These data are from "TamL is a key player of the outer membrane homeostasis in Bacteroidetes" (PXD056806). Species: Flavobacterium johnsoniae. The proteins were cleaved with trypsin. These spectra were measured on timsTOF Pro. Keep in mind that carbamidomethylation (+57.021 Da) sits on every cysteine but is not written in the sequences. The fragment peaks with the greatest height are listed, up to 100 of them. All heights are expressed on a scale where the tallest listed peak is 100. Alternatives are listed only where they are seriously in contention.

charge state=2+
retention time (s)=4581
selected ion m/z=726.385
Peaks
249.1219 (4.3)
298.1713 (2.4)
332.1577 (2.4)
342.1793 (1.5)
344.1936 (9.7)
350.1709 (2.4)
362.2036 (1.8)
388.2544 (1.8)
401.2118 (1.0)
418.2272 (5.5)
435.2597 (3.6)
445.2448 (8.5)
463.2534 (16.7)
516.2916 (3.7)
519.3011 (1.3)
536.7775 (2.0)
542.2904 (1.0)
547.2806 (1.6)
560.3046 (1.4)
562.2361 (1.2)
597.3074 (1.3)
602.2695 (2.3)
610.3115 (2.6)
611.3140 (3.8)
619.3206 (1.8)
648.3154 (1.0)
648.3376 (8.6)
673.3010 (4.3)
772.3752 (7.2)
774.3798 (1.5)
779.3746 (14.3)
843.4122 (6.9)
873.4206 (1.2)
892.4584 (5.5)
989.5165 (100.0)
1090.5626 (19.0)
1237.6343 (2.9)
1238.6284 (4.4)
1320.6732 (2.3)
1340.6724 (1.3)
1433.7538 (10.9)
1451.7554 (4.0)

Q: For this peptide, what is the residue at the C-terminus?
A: The residue is lysine (K).

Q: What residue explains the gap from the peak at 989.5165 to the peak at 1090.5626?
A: The gap comes to 101.0461. The residue that fits is threonine (T), residue mass 101.0477.

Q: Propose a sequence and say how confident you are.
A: LTFTPIMMEAVAK, probability 99%

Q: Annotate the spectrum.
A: {"TF internal": 249.1219, "TFT-H2O internal": 332.1577, "b3-H2O": 344.1936, "TFT internal": 350.1709, "b3": 362.2036, "y4": 388.2544, "a4": 435.2597, "b4-H2O": 445.2448, "b4": 463.2534, "y10-H2O^2": 536.7775, "b5-H2O": 542.2904, "b5": 560.3046, "PIMME internal": 602.2695, "y11-H2O^2": 610.3115, "y11^2": 619.3206, "y6": 648.3376, "PIMMEA internal": 673.3010, "y7": 779.3746, "y8": 892.4584, "y9": 989.5165, "y10": 1090.5626, "y11": 1237.6343, "y11 M+1": 1238.6284, "y12-H2O": 1320.6732, "precursor": 1451.7554}

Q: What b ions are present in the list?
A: b3, b4 and b5.

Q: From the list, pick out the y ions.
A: y4, y6, y7, y8, y9, y10 and y11.

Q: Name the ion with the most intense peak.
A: What appears at m/z 989.5165 is y9, namely the last 9 residues (PIMMEAVAK), charge 1+.